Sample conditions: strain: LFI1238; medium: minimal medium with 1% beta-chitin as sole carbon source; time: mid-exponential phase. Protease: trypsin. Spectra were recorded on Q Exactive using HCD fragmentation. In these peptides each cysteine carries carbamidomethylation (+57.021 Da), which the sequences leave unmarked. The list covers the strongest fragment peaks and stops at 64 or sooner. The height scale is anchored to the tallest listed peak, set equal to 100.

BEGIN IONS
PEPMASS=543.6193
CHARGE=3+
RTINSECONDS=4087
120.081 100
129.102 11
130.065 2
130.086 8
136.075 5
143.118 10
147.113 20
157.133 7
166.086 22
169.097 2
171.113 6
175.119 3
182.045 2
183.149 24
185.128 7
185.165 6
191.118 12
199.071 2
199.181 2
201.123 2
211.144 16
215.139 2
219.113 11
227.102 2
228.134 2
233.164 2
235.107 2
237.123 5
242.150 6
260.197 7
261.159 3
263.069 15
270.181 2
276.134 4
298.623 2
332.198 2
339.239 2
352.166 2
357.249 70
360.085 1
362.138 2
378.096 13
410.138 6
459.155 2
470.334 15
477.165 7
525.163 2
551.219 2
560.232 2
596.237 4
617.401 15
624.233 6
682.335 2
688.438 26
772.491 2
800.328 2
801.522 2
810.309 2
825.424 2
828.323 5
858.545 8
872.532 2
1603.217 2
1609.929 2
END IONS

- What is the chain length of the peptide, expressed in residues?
  A total of 14 residues.

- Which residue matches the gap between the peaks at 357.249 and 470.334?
  Taking the difference yields 113.085, in agreement with leucine or isoleucine (L/I), residue mass 113.084.

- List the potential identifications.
  VDM[Oxidation]DFFGLAFLPIK (confidence 99%)

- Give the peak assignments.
  y1 147.11; y2 260.20; y3 357.25; y4 470.33; y5 617.40; y6 688.44; y7 801.52; y8 858.55; b3 362.14; b4 477.17; b5 624.23; b7 828.32; y1-H2O 129.10; y1-NH3 130.09; y3-H2O 339.24; b4-H2O 459.16; b5-CH4SO 560.23; b7-H2O 810.31; a5 596.24; a7 800.33; int(GL-CO) 143.12; int(LA-CO) 157.13; int(GL) 171.11; int(LP-CO) 183.15; int(LA) 185.13; int(AF-CO) 191.12; int(LP) 211.14; int(AF) 219.11; int(FL-CO) 233.16; int(GLA) 242.15; int(FL) 261.16; int(DM[Oxidation]) 263.07; int(LAF) 332.20; int(FFG) 352.17; int(DM[Oxidation]D) 378.10; int(M[Oxidation]DF) 410.14; int(DM[Oxidation]DF) 525.16; Imm-F 120.08

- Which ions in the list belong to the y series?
  y1, y2, y3, y4, y5, y6, y7 and y8.

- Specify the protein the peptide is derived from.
  Exported protein (VSAL_II0969, B6ESN2), residues 258 to 271.